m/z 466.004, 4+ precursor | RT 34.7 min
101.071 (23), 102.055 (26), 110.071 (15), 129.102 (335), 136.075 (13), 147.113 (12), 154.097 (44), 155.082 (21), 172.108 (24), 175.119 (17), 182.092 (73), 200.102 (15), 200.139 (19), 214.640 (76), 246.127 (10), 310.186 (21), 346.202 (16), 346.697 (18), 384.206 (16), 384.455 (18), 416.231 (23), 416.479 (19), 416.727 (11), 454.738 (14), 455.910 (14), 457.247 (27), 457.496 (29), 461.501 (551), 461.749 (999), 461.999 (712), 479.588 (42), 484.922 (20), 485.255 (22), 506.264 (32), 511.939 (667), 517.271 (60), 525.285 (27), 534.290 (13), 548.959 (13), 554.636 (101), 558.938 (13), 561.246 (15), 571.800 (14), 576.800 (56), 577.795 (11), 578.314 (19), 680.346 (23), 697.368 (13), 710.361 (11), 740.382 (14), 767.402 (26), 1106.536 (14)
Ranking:
1) QAKPAGRPFGGPPGDRPR [confident, 99%]
Mods: none
Formula: C81H129N29O22
Intensity explained: 83%
Bond coverage: 11 of 17
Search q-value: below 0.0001
Neutral mass: 1859.987 Da
Residues the ladder does not order: G6-R7, P8-F9, P13-D15, R16-P17
Annotation: y1 = 175.119, y3²⁺ = 214.640, y6 = 697.368, y9²⁺ = 454.738, y11²⁺ = 576.800, y13³⁺ = 455.910, y14³⁺ = 479.588, y15²⁺ = 767.402, y15³⁺ = 511.939, y15⁴⁺ = 384.206, y16³⁺ = 554.636, y16⁴⁺ = 416.231, y17³⁺ = 578.314, b2 = 200.102, b11²⁺ = 534.290, y4-H2O = 525.285, y6-NH3 = 680.346, y14-NH3²⁺ = 710.361, b2-H2O = 182.092, b3-H2O = 310.186, b7-H2O²⁺ = 346.202, b7-NH3²⁺ = 346.697, a1 = 101.071, a2 = 172.108, parent-H2O⁴⁺ = 461.501, parent-NH3⁴⁺ = 461.749, internal-GP = 155.082, internal-AK = 200.139, y15⁴⁺ iso1 = 384.455, y16⁴⁺ iso1 = 416.479, y16⁴⁺ iso2 = 416.727, parent-NH3⁴⁺ iso1 = 461.999

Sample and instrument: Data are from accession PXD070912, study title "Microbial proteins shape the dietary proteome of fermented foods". Recorded for this sample: material: tempeh; extract: SDS lysate, S-Trap tryptic peptides. The proteins were cleaved with trypsin. The fragmentation method was HCD, and the measurements were made on Orbitrap Exploris 480.